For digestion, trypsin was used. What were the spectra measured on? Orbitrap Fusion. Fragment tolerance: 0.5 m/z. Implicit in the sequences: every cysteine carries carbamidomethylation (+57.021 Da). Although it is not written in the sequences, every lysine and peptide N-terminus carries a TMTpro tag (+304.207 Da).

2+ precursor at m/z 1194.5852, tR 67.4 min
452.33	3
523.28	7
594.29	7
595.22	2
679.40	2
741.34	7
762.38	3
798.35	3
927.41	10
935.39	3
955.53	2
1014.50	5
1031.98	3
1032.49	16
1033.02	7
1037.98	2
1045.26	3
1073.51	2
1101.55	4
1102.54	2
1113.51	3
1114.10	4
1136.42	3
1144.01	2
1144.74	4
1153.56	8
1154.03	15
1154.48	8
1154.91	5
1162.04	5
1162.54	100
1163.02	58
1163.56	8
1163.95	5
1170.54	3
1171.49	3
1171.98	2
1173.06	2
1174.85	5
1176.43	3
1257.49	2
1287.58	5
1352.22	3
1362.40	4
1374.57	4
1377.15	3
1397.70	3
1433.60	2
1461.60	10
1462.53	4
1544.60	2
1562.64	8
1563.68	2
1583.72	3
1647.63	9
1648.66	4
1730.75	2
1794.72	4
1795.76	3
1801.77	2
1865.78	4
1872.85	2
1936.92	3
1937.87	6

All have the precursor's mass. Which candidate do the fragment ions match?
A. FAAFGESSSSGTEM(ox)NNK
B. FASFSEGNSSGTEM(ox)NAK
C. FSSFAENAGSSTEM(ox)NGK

Answer: A, FAAFGESSSSGTEM(ox)NNK. b and y ions matched: 21 for A, 8 for B and 4 for C.

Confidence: 99%
Matched peaks: 452.33 (b1), 523.28 (b2), 594.29 (b3), 595.22 (b3 M+1), 679.40 (y3), 741.34 (b4), 798.35 (b5), 927.41 (b6), 955.53 (y5), 1014.50 (b7), 1073.51 (a8), 1101.55 (b8), 1102.54 (b8 M+1), 1113.51 (y7), 1170.54 (b9-H2O), 1171.49 (b9-NH3), 1257.49 (b10-H2O), 1287.58 (y9), 1374.57 (y10), 1433.60 (b12), 1461.60 (y11), 1462.53 (y11 M+1), 1544.60 (b13-H2O), 1562.64 (b13), 1563.68 (b13 M+1), 1647.63 (y13), 1648.66 (y13 M+1), 1794.72 (y14), 1865.78 (y15), 1936.92 (y16), 1937.87 (b16)